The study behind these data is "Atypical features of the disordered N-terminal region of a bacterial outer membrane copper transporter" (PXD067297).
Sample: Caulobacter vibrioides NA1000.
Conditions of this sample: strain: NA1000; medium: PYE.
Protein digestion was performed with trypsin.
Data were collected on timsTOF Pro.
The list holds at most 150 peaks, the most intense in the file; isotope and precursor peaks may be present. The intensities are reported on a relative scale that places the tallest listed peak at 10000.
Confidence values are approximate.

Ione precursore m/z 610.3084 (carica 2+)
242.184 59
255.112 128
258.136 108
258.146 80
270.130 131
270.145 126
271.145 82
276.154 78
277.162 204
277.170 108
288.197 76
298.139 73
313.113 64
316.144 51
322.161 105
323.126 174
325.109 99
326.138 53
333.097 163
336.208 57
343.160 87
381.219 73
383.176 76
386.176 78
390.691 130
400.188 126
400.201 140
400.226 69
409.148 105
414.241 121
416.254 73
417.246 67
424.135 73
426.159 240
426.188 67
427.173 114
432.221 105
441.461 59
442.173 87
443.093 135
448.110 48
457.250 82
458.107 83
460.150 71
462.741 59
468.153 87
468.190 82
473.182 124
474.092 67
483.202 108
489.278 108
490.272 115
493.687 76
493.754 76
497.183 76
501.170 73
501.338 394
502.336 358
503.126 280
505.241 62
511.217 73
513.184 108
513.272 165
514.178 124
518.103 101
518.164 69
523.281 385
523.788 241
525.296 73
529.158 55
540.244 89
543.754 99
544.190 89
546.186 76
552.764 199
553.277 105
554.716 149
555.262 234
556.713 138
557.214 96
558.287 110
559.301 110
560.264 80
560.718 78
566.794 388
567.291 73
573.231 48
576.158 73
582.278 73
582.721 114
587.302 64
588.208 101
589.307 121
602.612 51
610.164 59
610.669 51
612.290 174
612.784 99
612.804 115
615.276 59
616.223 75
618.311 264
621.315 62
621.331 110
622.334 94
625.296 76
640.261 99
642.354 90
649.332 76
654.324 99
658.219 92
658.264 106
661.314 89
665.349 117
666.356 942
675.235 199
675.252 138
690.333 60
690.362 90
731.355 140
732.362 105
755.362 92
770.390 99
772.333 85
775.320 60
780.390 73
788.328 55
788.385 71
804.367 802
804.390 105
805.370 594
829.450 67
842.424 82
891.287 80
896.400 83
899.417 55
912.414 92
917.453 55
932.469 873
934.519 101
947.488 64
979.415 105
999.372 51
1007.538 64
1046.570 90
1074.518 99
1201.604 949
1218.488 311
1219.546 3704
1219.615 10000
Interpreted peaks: y2-18 = 258.146; b3-18 = 270.145; y2 = 276.154; b8-17^2 = 386.176; y4-18 = 414.241; b4 = 416.254; b5-18 = 513.272; y10^2 = 523.281; y11-17^2 = 558.287; y11^2 = 566.794; y11^2 13C = 567.291; y6 = 618.311; b7 = 731.355; b7 13C = 732.362; b8 = 788.385; y8 = 804.367; y8 13C = 805.370; y9 = 932.469; prec = 1219.615
Possible peptides:
  SSLKDAEGGVEK [strong, 90%]
Protein match: TraB superfamily protein (CCNA_02312, A0A0H3CA42); Protein's organism: Caulobacter vibrioides; Neutral mass: 1218.602 Da; Order not fixed by the main ion series: D5-A6, G9-V10, E11-K12